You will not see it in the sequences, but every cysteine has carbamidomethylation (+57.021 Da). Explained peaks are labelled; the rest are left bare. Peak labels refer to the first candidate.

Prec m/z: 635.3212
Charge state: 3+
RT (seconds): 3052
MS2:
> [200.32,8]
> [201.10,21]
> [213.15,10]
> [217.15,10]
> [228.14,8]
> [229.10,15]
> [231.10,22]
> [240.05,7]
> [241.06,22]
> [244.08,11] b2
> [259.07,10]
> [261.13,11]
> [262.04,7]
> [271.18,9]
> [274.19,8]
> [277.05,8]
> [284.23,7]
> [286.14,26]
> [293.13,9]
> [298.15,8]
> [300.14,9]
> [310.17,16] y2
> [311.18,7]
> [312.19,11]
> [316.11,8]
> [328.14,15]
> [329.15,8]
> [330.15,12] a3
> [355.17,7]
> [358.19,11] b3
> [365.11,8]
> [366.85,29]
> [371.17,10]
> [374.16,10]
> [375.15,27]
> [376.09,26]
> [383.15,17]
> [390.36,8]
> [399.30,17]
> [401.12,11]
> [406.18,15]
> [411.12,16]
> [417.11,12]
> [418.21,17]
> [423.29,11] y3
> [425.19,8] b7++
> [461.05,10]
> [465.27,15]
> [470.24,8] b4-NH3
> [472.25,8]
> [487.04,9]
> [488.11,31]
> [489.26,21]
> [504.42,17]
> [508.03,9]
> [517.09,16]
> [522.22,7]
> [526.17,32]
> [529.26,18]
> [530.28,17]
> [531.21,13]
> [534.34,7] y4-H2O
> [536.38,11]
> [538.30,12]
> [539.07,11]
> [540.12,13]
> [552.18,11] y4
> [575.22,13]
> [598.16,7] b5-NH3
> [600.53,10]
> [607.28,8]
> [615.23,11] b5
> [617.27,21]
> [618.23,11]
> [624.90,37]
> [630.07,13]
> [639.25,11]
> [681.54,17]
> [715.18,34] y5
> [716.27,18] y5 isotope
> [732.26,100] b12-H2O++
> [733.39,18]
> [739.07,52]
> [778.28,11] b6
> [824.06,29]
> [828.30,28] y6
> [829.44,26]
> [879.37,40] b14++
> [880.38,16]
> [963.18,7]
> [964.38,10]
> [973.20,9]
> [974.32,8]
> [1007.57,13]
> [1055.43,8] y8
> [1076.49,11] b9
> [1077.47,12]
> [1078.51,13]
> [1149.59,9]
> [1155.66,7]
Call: DKNEQYANILYELYK 65%; DKNEQYANIIYELYK 35%

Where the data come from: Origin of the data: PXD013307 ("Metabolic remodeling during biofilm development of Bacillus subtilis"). Sample from Bacillus subtilis subsp. subtilis NCIB 3610 = ATCC 6051 = DSM 10. Sample conditions: strain: NCIB 3610; material: pellicle biofilm cells; time: 32 h. Proteins were digested with trypsin. Acquired with HCD fragmentation. Fragments were measured at unit resolution, so match them within 0.5 m/z.